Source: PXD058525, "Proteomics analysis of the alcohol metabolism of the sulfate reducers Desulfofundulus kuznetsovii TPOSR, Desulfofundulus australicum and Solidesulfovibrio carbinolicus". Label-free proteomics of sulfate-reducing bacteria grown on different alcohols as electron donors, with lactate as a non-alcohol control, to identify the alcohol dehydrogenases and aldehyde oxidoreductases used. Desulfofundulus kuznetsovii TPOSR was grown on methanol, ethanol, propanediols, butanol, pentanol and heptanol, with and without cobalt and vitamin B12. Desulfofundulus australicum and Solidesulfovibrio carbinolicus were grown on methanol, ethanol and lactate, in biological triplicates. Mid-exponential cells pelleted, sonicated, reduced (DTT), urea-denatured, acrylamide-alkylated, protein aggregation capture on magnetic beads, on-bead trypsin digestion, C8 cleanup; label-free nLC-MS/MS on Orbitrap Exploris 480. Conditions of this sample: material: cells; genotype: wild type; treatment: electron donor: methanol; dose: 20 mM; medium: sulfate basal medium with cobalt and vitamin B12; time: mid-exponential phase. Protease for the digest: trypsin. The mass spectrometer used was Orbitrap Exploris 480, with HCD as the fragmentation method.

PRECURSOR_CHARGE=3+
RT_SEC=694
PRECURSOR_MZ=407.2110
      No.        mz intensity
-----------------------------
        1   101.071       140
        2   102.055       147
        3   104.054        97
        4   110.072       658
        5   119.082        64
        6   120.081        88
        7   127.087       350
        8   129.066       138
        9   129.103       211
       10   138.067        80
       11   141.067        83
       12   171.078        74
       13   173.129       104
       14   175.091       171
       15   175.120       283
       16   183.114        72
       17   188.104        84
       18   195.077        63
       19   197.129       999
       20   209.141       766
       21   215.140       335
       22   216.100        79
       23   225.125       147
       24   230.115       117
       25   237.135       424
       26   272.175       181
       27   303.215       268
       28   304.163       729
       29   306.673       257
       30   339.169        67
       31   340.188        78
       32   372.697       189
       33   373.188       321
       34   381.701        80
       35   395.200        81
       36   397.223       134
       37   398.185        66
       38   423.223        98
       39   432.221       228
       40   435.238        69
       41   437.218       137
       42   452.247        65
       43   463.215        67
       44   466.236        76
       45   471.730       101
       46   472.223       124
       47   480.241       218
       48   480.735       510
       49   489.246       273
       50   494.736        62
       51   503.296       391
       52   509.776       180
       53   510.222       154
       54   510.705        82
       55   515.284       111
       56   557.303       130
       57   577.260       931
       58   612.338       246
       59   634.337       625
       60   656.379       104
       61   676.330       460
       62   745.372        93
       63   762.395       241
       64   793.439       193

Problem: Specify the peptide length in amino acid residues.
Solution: 10 amino acid residues.

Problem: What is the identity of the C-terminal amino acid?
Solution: R, arginine.

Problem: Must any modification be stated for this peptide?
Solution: Nope.

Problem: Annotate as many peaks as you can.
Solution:
y1 +R 175.120
y2 +K 303.215
y4 +AE 503.296
y5 +M 634.337
y6 +Q 762.395
y6^2 381.701
y8^2 +NT 489.246
y6-NH3 745.372
y6-H2O^2 372.697
y6-NH3^2 373.188
y7-H2O^2 423.223
y8-H2O^2 480.241
y8-NH3^2 480.735
b2-H2O 225.125
b3-H2O 339.169
a1 102.055
a2 215.140
immonium Q 101.071
immonium M 104.054

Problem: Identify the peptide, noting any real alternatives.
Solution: ELNTQMAEKR
Estimated probability: 99%

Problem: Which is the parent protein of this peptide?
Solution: ATP-dependent Clp protease ATP-binding subunit ClpA (clpA, A0A4P6HKV8, Solidesulfovibrio carbinolicus), residues 666 to 675.

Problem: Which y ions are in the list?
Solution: y1, y2, y4, y5, y6 and y8.

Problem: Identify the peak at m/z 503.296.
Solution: The identity of the m/z 503.296 peak is y4: the last 4 residues (AEKR), charge 1+.

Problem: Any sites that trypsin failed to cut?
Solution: 1 in total, after K9.